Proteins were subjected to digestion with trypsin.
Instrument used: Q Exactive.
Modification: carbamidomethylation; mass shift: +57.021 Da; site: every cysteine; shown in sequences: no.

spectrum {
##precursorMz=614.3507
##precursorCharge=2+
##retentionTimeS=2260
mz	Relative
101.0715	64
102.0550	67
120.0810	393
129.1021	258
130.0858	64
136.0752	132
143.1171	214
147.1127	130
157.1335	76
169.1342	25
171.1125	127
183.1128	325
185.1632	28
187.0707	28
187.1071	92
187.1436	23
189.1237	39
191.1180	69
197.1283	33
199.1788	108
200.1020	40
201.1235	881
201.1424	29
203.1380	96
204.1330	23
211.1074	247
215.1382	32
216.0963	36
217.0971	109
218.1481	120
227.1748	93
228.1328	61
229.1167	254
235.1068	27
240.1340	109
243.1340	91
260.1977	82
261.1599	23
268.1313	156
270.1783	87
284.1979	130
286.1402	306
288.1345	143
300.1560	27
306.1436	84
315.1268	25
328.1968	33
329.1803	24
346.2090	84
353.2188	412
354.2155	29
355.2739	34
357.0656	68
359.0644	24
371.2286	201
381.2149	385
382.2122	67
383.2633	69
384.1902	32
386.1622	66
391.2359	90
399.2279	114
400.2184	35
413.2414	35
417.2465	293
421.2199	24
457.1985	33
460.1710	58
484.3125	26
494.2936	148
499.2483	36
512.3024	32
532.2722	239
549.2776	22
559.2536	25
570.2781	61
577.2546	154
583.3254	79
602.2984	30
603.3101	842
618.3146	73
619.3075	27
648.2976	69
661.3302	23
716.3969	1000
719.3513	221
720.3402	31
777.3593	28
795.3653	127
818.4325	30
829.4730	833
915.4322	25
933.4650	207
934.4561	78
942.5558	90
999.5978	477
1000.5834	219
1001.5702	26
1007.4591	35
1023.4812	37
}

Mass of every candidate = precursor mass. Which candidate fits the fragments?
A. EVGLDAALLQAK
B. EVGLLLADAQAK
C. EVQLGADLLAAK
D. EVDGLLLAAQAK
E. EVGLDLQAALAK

B.

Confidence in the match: 0.99
Fragment assignments: Imm-Q 101.0715, a1 102.0550, y1-H2O 129.1021, y1-NH3 130.0858, int GL-CO 143.1171, y1 147.1127, int GL 171.1125, int AD 187.0707, int LL-CO 199.1788, int AQ 200.1020, a2 201.1235, b2-H2O 211.1074, y2 218.1481, int LL 227.1748, b2 229.1167, b3-H2O 268.1313, int GLL 284.1979, b3 286.1402, int LAD 300.1560, y3-H2O 328.1968, y3-NH3 329.1803, y3 346.2090, a4 371.2286, b4-H2O 381.2149, int VGLL 383.2633, b4 399.2279, y4-NH3 400.2184, int LLAD 413.2414, y4 417.2465, a5 484.3125, b5-H2O 494.2936, b5 512.3024, y5 532.2722, y6 603.3101, y7 716.3969, y8 829.4730, y9 942.5558, y10 999.5978